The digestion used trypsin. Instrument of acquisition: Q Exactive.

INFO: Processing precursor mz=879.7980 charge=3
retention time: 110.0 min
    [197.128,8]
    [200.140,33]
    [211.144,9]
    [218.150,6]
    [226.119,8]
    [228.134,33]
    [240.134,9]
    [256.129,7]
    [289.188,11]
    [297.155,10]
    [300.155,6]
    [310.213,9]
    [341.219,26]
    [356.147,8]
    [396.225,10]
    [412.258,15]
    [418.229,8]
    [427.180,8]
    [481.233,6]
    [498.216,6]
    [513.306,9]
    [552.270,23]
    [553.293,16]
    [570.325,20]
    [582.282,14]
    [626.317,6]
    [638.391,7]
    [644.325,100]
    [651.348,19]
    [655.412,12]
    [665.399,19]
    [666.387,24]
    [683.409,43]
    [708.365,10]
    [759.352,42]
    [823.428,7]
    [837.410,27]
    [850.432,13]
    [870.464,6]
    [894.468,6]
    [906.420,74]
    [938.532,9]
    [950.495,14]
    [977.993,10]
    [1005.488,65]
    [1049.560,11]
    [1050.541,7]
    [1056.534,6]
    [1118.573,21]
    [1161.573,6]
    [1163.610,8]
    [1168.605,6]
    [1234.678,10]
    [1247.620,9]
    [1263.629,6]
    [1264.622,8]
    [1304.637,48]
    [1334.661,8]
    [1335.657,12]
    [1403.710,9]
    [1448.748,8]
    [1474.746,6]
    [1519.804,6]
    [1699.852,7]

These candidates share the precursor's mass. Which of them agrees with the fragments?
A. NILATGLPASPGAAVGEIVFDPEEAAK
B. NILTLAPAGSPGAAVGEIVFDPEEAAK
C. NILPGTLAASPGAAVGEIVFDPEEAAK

A, which is NILATGLPASPGAAVGEIVFDPEEAAK. Counting the matched b and y ions gives 24 for A, 19 for B and 19 for C.

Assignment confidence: firm
Peak assignments:
644.33  y6+
906.42  y8+
1005.49  y9+
1304.64  y12+
683.41  b7+
759.35  y7+
228.13  b2+
200.14  a2+
341.22  b3+
666.39  b7-NH3+
1118.57  y10+
570.33  b6+
665.40  b7-H2O+
553.29  b6-NH3+
412.26  b4+
850.43  y17++
655.41  a7+
289.19  y3+
977.99  y20++
396.23  internal PGAAV
1234.68  b14+
297.16  internal PGAA
513.31  b5+
1247.62  y11+
938.53  b10+
1403.71  y13+
211.14  internal LP
427.18  internal PEEA
226.12  internal PGA
356.15  internal PEE
418.23  y4+
1699.85  y17+
256.13  internal PAS
1519.80  b17+
300.16  internal GEI
498.22  internal PEEAA
218.15  y2+
626.32  y6-H2O+
1474.75  y14+